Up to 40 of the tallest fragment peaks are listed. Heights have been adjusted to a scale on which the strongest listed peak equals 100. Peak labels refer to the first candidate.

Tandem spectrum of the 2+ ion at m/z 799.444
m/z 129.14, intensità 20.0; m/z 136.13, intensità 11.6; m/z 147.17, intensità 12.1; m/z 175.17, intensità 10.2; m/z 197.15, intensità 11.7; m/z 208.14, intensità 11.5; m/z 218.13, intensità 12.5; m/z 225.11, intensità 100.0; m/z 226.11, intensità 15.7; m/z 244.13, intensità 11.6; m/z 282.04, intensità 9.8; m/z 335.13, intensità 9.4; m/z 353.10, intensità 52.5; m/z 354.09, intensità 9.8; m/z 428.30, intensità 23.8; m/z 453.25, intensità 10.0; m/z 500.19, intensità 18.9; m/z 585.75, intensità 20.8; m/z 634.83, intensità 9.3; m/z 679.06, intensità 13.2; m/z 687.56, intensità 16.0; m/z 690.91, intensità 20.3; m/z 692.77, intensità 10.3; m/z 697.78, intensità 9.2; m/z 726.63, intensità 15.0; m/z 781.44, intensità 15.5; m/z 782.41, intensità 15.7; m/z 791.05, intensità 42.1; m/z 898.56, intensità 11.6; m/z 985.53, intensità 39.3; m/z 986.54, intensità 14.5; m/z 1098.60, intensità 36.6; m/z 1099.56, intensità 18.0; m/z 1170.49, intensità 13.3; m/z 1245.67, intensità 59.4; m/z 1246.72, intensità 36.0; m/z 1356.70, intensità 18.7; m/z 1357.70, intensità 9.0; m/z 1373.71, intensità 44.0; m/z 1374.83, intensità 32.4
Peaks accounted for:
m/z 129.14: y1-H2O
m/z 147.17: y1
m/z 197.15: a2
m/z 218.13: y2
m/z 225.11: b2
m/z 335.13: b3-H2O
m/z 353.10: b3
m/z 354.09: b3 13C
m/z 428.30: y4
m/z 500.19: b4
m/z 585.75: b10²⁺
m/z 687.56: y12²⁺
m/z 690.91: b12²⁺
m/z 726.63: b13²⁺
m/z 898.56: y8
m/z 985.53: y9
m/z 986.54: y9 13C
m/z 1098.60: y10
m/z 1099.56: y10 13C
m/z 1170.49: b10
m/z 1245.67: y11
m/z 1246.72: y11 13C
m/z 1356.70: y12-NH3
m/z 1357.70: y12-NH3 13C
m/z 1373.71: y12
m/z 1374.83: y12 13C
Peptide call: SHQFLSNTRVPIAK (0.99)
Modified residues: none
Elemental formula: C71H116N22O20
Bond coverage: 8 of 13
From protein: Propionyl-CoA carboxylase alpha chain, mitochondrial (pcca.L, A0A1L8HH71)
Species: Xenopus laevis
Neutral mass: 1596.873 Da
Residues the ladder does not order: S1-H2, N7-V10, P11-I12

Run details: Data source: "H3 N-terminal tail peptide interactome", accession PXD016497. The analysed material came from Xenopus laevis. Recorded for this sample: material: egg extract; extract: biotinylated H3.3 N-terminal tail peptide pull-down, streptavidin beads. The sample was digested using trypsin. MS instrument: Orbitrap Fusion | fragmentation: HCD. Fragments were measured at unit resolution, so match them within 0.5 m/z.